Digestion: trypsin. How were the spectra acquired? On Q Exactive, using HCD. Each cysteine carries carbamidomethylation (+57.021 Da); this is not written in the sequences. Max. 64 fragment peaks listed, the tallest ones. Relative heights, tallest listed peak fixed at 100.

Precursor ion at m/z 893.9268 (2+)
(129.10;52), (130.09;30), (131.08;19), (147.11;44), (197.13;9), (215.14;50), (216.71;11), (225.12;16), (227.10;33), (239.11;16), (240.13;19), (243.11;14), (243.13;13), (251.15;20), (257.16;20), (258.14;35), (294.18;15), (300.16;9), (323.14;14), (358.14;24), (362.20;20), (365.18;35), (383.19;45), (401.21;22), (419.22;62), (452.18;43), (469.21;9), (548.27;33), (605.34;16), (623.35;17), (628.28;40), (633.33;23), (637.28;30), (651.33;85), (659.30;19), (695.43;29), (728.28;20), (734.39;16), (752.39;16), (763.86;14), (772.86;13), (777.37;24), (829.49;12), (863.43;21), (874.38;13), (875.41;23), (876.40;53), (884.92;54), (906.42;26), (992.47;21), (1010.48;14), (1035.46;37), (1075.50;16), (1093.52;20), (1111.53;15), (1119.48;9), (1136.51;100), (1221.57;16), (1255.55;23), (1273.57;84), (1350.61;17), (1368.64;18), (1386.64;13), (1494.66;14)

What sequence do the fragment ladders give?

Precursor: m/z 893.9268; charge: 2+; neutral mass: 1785.839 Da.

y ladder, starting at 19.018 for water plus a proton, read from the C-terminus:
y1 147.11: +128.09 = K
y3 362.20: +215.09 = a gap (could be N + T, or Q + S, in either order)
y4 419.22: +57.02 = G
y5 548.27: +129.05 = E
y7 777.37: +229.10 = a gap (could be Q + T, in either order)
y8 906.42: +129.05 = E
y9 1035.46: +129.04 = E
y10 1136.51: +101.05 = T
y11 1273.57: +137.06 = H
y12 1386.64: +113.07 = L/I
Last y ion to MH+: 400.21 = a gap, not read here

The b ladder begins at 1.007 (a proton) and is read from the N-terminus:
b2 243.13: +242.12 = a gap (could be E + L/I, or K + N, in either order)
b3 300.16: +57.03 = G
b4 401.21: +101.05 = T
b(n) 752.39: +351.18 = a gap, not read here
b(n) 1010.48: +258.09 = possibly E + E
b(n) 1111.53: +101.05 = T
b(n) 1368.64: +257.11 = a gap (could be A + W, or E + Q, in either order)

The complement of y 548.27 lies 128.05 from b 1111.53: Q

Sequence with mass gaps: [gap 242.12]GTLHTEETQEG[gap 215.09]K. Read L as L or I.

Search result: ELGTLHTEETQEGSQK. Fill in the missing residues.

242.12 = EL (calculated 242.127)
215.09 = SQ (calculated 215.091)
Its calculated mass is 1785.838 Da, and the precursor gives 1785.839.

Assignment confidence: firm
Labelled peaks: 129.10: y1-18, 130.09: y1-17, 147.11: y1, 215.14: a2, 225.12: b2-18, 239.11: internal HT, 243.13: b2, 251.15: internal LH, 257.16: y2-18, 258.14: y2-17, 300.16: b3, 362.20: y3, 383.19: b4-18, 401.21: b4, 419.22: y4, 548.27: y5, 628.28: y11-18^2, 633.33: b6-18, 637.28: y11^2, 659.30: y6-17, 734.39: b7-18, 752.39: b7, 763.86: y14-18^2, 772.86: y14^2, 777.37: y7, 863.43: b8-18, 884.92: precursor-18^2, 906.42: y8, 992.47: b9-18, 1010.48: b9, 1035.46: y9, 1093.52: b10-18, 1111.53: b10, 1119.48: y10-17, 1136.51: y10, 1221.57: b11-18, 1255.55: y11-18, 1273.57: y11, 1350.61: b12-18, 1368.64: b12, 1386.64: y12, 1494.66: b14-18